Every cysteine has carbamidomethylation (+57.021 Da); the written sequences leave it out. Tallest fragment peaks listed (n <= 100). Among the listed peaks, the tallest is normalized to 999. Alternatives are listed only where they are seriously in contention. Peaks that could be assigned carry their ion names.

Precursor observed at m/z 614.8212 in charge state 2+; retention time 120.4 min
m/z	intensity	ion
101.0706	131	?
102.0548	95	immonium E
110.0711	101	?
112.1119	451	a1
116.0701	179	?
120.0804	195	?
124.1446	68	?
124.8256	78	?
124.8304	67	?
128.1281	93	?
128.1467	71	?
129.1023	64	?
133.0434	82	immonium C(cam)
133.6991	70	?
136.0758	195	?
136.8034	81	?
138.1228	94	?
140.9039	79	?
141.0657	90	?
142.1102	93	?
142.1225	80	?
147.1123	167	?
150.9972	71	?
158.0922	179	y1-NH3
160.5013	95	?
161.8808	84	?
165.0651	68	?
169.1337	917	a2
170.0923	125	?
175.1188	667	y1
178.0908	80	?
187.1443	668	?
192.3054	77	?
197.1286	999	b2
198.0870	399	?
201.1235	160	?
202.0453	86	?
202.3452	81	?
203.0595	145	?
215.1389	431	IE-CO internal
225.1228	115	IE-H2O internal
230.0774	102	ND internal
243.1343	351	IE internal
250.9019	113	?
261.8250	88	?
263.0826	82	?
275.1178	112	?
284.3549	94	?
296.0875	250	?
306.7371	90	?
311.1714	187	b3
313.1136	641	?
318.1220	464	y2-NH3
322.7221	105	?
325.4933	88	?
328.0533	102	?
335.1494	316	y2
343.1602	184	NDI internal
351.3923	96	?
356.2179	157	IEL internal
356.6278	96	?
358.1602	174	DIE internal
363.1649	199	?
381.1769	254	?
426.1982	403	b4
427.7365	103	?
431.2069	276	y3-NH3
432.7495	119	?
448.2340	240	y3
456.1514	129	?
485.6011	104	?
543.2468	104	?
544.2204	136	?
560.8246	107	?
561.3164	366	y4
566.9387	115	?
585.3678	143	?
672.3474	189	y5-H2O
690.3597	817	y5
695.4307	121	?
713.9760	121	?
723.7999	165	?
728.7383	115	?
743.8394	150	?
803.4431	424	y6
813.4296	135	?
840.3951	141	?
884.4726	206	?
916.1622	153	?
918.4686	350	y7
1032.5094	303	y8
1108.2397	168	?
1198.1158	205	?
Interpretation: (+26)-LGNDIELICR (0.90)
Calculated mass: 1227.6282 Da
Mass error: -0.3 ppm
Protein's organism: Mytilus galloprovincialis
Precursor neutral mass: 1227.628 Da
Residues whose order the peaks leave open: L1-G2

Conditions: Organism of origin: Mytilus galloprovincialis. Mediterranean mussels were challenged with waterborne Vibrio splendidus for 24 hours and hemolymph proteomes were compared with unchallenged controls. Hemocytes and serum were analysed separately, each as a TMT 10-plex of 5 control and 5 infected pools, fractionated into 8 high-pH fractions. For digestion, trypsin was used. The peptides were measured on LTQ Orbitrap Elite.